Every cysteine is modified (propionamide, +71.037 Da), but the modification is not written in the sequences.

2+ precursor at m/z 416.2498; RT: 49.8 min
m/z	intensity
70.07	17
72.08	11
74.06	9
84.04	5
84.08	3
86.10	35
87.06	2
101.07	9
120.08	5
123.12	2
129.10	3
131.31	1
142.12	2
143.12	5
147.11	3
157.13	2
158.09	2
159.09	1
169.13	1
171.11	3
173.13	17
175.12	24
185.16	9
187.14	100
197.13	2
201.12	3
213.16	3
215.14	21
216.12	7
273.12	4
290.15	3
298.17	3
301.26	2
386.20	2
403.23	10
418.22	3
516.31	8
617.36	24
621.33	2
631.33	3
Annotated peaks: 175.12 [y1], 290.15 [y2], 403.23 [y3], 516.31 [y4], 617.36 [y5], 215.14 [b2], 158.09 [y1-NH3], 273.12 [y2-NH3], 386.20 [y3-NH3], 197.13 [b2-H2O], 298.17 [b3-H2O], 74.06 [a1], 187.14 [a2], 86.10 [Imm-L/I]
Top hit: TLTLIDR (confidence 99%)
Formula: C36H66N10O12; Monoisotopic mass: 830.4862 Da; Mass error: -1.3 ppm; Intensity explained: 67%; Backbone bonds with an ion: 5 of 6; Observed mass: 830.485 Da; Stretches of unproven order: T1-L2

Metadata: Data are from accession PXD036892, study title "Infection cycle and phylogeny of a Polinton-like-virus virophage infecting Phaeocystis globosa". Sample details: method: Q Exactive HF. Digest: trypsin. How were the ions fragmented? By HCD.